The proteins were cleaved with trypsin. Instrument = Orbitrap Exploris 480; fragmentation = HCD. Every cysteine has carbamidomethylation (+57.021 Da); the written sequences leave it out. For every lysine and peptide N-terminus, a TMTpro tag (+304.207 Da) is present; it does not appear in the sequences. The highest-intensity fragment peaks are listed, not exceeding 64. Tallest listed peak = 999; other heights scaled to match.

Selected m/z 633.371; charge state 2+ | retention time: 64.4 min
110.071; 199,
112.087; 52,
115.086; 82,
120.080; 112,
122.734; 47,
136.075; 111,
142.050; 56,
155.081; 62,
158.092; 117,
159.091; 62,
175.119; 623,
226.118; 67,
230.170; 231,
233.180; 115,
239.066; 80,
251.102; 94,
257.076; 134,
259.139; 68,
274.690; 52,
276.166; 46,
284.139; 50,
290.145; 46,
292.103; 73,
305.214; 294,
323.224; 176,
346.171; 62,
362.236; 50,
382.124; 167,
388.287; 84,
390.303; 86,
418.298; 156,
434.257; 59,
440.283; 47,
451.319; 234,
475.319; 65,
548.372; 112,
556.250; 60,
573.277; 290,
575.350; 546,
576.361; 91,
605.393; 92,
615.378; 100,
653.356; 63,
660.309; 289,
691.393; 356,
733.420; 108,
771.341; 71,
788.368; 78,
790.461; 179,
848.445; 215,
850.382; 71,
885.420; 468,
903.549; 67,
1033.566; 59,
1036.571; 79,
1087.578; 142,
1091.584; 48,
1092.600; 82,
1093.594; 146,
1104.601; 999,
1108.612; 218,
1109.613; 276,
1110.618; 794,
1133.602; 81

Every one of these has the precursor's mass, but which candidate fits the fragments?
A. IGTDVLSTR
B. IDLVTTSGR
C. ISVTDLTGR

Option A.

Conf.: 99%
Fragment ions: 175.119: y1+, 575.350: y5+, 691.393: b4+, 305.214: whole tag, 848.445: y8+, 790.461: b5+, 418.298: b1+, 158.092: y1-NH3+, 548.372: a3+, 576.361: b3+, 390.303: a1+, 259.139: y2-NH3+, 903.549: b6+, 475.319: b2+, 346.171: y3-NH3+, 112.087: imm R-NH3, 276.166: y2+